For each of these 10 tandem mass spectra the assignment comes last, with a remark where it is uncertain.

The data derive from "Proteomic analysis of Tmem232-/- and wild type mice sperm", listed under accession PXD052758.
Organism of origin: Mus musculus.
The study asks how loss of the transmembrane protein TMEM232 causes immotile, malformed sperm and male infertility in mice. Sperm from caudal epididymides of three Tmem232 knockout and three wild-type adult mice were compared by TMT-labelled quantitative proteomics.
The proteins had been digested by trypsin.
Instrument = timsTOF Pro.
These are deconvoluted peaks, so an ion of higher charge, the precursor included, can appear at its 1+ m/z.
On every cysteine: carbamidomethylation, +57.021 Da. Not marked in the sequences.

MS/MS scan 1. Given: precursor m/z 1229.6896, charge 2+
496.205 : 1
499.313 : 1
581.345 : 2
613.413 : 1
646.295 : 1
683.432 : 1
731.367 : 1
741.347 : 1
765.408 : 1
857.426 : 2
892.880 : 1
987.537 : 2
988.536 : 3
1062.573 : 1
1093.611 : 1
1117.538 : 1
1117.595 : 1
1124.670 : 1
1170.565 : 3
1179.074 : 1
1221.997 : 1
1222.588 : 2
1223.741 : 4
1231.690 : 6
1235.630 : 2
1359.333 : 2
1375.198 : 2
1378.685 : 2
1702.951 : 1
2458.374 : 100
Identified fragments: 1235.630: y11+; 683.432: b7+; 1124.670: b11+; 1223.741: b12+; 765.408: y14-NH3++; 2458.374: precursor+
Likeliest peptide: KGTVLLADNVIVPGTPDFLAYVR
Confidence: 60%
Measured neutral mass: 2457.365 Da

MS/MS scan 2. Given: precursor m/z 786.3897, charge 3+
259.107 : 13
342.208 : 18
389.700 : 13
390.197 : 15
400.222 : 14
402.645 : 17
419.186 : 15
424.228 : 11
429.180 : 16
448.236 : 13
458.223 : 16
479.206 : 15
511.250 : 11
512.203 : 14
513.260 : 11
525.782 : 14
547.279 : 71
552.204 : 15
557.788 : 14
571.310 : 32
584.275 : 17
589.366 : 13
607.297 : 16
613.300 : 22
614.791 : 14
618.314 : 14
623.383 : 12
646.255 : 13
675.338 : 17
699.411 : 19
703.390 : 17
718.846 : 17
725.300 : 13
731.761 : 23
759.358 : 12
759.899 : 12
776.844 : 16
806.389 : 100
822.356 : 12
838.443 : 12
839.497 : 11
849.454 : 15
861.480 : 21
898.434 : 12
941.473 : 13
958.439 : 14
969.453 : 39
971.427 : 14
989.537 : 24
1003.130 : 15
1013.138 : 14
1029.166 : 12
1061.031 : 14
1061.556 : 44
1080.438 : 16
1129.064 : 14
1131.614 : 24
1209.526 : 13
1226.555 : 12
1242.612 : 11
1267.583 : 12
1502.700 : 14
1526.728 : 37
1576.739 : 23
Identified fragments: 861.480: y7+; 989.537: y8+; 1131.614: y10+; 400.222: b4+; 675.338: b6+; 806.389: b7+; 969.453: b8+; 1226.555: b10+; 557.788: y10-NH3++; 1209.526: b10-NH3+
Likeliest peptide: KAEAFQMYQEAAQLDMLLEK
Confidence: 90%
Theoretical neutral mass: 2356.1443 Da; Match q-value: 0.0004; Measured neutral mass: 2356.147 Da

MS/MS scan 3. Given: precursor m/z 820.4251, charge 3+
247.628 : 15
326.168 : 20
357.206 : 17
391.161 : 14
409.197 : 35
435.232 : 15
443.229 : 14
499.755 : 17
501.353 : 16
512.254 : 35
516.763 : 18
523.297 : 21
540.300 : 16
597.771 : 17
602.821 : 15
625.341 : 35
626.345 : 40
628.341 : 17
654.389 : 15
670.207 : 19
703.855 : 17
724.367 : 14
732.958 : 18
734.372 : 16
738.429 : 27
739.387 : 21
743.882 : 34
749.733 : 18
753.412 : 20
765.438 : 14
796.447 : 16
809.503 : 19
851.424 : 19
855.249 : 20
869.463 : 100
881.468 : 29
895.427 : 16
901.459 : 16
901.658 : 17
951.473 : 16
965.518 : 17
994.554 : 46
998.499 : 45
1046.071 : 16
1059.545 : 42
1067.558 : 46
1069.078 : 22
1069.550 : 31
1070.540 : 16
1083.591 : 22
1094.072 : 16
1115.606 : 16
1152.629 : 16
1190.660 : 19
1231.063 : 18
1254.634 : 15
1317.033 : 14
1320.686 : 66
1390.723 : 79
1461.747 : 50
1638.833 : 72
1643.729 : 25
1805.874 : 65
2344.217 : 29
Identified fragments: 512.254: y4+; 625.341: y5+; 738.429: y6+; 869.463: y7+; 435.232: y7++; 998.499: y8+; 499.755: y8++; 1069.550: y9+; 1067.558: y19++; 749.733: y20+++; 2344.217: y21+; 326.168: b3+; 540.300: b5+; 1190.660: b11+; 1390.723: b13+; 1461.747: b14+; 247.628: y4-H2O++; 895.427: y16-NH3++; 951.473: y17-H2O++; 1059.545: b10-H2O+; 965.518: b18-H2O++
Likeliest peptide: DPLTLLGHTELEAAEMILEHAR
Confidence: 90%
Theoretical neutral mass: 2458.2526 Da; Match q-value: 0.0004; Measured neutral mass: 2458.253 Da

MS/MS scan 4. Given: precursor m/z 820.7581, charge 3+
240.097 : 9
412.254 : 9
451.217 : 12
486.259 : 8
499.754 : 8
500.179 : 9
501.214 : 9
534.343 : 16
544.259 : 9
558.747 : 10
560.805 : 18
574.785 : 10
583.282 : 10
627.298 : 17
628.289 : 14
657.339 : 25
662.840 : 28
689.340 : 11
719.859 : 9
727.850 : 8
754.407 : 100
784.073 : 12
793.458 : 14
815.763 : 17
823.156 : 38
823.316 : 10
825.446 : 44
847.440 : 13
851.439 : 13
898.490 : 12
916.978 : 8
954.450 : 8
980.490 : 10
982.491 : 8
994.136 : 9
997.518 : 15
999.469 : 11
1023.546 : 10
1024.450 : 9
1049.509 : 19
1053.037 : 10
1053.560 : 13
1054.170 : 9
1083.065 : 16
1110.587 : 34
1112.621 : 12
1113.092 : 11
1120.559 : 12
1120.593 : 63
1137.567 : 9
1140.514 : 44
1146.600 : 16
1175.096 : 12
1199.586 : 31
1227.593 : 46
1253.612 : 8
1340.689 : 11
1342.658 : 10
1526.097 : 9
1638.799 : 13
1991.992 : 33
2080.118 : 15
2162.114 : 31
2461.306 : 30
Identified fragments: 793.458: y6+; 1023.546: y8+; 1120.593: y9+; 560.805: y9++; 1991.992: y16+; 1053.037: y17++; 2162.114: y18+; 1227.593: b11+; 1340.689: b12+
Likeliest peptide: LGQGLCSFNHLLPTEYIQTLR
Confidence: 90%
Theoretical neutral mass: 2459.2631 Da; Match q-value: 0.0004; Measured neutral mass: 2459.252 Da

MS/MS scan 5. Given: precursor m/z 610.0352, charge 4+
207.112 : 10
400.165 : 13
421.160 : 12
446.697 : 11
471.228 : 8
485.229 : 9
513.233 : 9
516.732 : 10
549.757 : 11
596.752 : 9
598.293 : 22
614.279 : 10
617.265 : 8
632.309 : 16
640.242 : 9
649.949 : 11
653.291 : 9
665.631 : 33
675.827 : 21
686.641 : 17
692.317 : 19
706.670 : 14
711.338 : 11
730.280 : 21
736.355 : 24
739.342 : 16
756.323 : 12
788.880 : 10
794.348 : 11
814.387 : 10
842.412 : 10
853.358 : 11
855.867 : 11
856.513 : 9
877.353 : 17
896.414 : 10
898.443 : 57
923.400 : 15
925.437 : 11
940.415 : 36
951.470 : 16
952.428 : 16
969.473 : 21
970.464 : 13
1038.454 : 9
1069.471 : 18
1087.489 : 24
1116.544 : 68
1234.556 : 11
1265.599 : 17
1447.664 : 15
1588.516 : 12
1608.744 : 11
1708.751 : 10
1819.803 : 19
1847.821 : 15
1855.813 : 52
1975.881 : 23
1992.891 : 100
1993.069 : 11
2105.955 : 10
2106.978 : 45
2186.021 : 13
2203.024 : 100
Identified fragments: 598.293: y5+; 898.443: y8+; 969.473: y9+; 1116.544: y10+; 632.309: y11++; 675.827: y12++; 1708.751: y15+; 1855.813: y16+; 1992.891: y17+; 2105.955: y18+; 2203.024: y19+; 1087.489: b9+; 951.470: y9-H2O+; 1447.664: y13-NH3+; 1975.881: y17-NH3+; 2186.021: y19-NH3+; 1069.471: b9-H2O+; 207.112: a2+; 739.342: internal PLHFDE
Likeliest peptide: SFPLHFDENSFFAGDKNEAHK
Confidence: 99%
Theoretical neutral mass: 2436.1135 Da; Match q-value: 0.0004; Measured neutral mass: 2436.112 Da

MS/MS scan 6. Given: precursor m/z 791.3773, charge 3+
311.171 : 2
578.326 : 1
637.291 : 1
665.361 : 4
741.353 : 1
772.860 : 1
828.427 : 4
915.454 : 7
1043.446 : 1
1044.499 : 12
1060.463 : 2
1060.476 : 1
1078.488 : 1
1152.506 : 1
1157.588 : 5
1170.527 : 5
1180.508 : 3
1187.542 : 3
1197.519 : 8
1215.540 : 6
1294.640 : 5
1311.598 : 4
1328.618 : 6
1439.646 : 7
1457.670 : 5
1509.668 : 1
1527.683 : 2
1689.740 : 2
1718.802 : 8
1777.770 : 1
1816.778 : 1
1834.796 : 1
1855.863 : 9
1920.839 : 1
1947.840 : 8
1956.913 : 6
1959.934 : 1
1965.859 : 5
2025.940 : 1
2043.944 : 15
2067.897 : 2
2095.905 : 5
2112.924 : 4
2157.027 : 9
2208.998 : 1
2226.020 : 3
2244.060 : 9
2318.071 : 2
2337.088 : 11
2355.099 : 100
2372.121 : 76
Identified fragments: 578.326: y5+; 665.361: y6+; 828.427: y7+; 915.454: y8+; 1044.499: y9+; 1157.588: y10+; 1294.640: y11+; 1718.802: y15+; 1855.863: y16+; 1956.913: y17+; 2043.944: y18+; 2157.027: y19+; 2244.060: y20+; 741.353: b7+; 1078.488: b10+; 1215.540: b11+; 1328.618: b12+; 1457.670: b13+; 772.860: b14++; 1965.859: b18+; 2112.924: b19+; 2226.020: b20+; 2025.940: y18-H2O+; 311.171: b3-H2O+; 637.291: b6-NH3+; 1060.476: b10-H2O+; 1197.519: b11-H2O+; 1311.598: b12-NH3+; 1439.646: b13-H2O+; 1527.683: b14-NH3+; 1689.740: b15-H2O+; 1777.770: b16-NH3+; 1834.796: b17-NH3+; 1947.840: b18-H2O+; 2095.905: b19-NH3+; 2208.998: b20-NH3+; 1187.542: a11+; 2372.121: precursor+
Likeliest peptide: QSISTHSSYSHLESYSGNFLK
Confidence: 99%
Theoretical neutral mass: 2371.1081 Da; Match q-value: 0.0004; Measured neutral mass: 2371.110 Da

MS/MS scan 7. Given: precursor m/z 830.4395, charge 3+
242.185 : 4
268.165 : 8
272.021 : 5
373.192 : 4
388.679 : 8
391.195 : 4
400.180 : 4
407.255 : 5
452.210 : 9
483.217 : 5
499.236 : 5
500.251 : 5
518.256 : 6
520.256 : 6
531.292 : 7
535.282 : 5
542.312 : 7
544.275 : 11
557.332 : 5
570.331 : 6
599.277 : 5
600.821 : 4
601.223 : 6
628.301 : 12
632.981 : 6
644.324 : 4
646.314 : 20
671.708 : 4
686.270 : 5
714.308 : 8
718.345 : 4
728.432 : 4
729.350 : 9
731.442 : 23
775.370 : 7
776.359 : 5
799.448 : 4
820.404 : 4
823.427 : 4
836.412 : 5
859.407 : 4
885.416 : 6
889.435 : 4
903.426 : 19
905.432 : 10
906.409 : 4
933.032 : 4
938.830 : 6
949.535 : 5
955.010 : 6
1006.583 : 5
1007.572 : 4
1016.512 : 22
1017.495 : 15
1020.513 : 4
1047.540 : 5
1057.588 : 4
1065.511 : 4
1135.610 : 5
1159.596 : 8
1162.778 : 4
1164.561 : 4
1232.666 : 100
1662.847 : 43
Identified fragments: 731.442: y7+; 1006.583: y9+; 1135.610: y10+; 1232.666: y11+; 518.256: b4+; 646.314: b5+; 775.370: b6+; 903.426: b7+; 1016.512: b8+; 500.251: b4-H2O+; 628.301: b5-H2O+; 885.416: b7-H2O+; 268.165: internal AVP
Likeliest peptide: QEIFQEQLAAVPEFQGLGPLFK
Confidence: 90%
Theoretical neutral mass: 2488.3002 Da; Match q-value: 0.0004; Measured neutral mass: 2488.297 Da

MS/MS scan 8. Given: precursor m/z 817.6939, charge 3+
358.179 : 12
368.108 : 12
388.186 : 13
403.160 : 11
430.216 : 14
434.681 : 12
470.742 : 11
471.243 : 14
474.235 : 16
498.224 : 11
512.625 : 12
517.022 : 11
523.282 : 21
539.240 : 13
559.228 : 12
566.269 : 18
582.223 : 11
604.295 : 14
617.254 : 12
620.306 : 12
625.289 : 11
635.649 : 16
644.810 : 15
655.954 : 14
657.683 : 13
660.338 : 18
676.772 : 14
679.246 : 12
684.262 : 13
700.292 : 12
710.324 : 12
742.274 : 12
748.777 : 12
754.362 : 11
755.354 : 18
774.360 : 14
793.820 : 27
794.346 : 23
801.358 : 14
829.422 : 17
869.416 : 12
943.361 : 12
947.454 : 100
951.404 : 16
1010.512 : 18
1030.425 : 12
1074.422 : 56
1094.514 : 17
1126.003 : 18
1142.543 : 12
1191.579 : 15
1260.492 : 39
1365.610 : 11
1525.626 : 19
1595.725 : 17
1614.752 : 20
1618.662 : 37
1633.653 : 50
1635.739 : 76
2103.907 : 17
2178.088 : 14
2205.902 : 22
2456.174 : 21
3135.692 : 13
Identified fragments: 523.282: y5+; 660.338: y6+; 388.186: y7++; 947.454: y9+; 474.235: y9++; 1191.579: y11+; 943.361: b8+; 1074.422: b9+; 1260.492: b10+; 2205.902: b19+; 559.228: b5-H2O+; 794.346: b13-H2O++
Likeliest peptide: AMTWSHNDMWMLTADHGGYVK
Confidence: 90%
Theoretical neutral mass: 2450.0606 Da; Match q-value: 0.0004; Measured neutral mass: 2450.060 Da

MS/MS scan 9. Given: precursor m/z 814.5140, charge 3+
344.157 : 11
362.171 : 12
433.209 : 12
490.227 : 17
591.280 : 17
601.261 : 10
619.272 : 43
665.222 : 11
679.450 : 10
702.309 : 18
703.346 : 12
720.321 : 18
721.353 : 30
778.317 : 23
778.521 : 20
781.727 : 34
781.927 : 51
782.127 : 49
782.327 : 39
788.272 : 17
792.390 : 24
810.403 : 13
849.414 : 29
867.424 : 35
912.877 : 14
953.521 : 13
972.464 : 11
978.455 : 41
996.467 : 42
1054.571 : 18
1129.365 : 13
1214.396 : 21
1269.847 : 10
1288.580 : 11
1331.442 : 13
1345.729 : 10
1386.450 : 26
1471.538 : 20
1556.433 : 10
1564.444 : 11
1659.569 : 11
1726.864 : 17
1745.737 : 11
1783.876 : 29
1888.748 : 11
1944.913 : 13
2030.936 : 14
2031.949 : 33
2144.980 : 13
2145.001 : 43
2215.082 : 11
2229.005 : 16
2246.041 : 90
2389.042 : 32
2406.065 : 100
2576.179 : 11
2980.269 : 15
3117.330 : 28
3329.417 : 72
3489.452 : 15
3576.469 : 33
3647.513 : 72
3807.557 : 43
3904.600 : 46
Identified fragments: -
Likeliest peptide: unassigned
Measured neutral mass: 2440.520 Da

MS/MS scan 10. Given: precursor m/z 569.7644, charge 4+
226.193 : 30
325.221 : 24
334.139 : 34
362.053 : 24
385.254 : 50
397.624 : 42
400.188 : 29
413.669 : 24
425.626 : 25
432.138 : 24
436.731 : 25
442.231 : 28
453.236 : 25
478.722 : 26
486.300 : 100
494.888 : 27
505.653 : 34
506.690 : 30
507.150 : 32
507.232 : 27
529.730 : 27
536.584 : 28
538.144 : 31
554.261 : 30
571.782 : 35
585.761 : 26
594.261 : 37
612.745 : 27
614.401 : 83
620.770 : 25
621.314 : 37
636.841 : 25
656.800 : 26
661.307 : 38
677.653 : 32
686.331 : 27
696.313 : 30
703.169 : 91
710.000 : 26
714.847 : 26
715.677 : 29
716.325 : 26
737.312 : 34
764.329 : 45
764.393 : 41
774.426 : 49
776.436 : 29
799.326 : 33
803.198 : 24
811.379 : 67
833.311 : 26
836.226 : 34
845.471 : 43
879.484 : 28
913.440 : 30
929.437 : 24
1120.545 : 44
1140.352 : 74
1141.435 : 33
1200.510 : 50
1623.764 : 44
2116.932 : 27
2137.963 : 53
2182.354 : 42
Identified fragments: 385.254: y3+; 486.300: y4+; 614.401: y5+; 774.426: y6+; 845.471: y7+; 811.379: y13++; 929.437: y15++; 715.677: y17+++; 1200.510: b9+
Likeliest peptide: MTWHVHCFTCAACKTPIR
Confidence: 99%
Theoretical neutral mass: 2275.0271 Da; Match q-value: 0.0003; Measured neutral mass: 2275.028 Da